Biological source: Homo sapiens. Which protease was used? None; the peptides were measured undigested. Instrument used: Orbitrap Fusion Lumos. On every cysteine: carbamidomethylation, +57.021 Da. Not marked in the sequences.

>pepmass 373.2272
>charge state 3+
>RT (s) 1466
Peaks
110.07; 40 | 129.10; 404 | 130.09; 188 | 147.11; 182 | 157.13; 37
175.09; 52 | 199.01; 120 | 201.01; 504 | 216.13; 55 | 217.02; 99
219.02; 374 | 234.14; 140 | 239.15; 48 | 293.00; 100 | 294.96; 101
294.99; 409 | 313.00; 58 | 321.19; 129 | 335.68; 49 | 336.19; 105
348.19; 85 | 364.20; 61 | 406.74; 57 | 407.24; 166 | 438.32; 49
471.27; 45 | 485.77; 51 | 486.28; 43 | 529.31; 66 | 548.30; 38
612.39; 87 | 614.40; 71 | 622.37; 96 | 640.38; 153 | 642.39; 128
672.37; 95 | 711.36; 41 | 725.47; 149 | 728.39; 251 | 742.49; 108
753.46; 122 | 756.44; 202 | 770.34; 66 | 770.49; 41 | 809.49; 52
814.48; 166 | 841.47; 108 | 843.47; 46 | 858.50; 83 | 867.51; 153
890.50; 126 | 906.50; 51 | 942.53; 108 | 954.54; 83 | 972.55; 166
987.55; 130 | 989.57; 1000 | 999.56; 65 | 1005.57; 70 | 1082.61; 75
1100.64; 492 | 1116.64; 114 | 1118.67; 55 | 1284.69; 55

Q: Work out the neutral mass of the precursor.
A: The neutral mass is 1116.660 Da, from (m/z − 1.00728) × 3.

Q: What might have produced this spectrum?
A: KVRVSSLNSK
Certainty: 99%

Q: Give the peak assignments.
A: 129.10 y1-H2O, 130.09 y1-NH3, 147.11 y1, 216.13 y2-H2O, 234.14 y2, 348.19 y3, 486.28 b9(2+), 548.30 y5, 640.38 b6-NH3, 742.49 a7, 753.46 b7-NH3, 770.49 b7, 867.51 b8-NH3, 890.50 y8, 954.54 b9-NH3, 972.55 y9-NH3, 989.57 y9

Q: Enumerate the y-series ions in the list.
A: y1, y2, y3, y5, y8 and y9.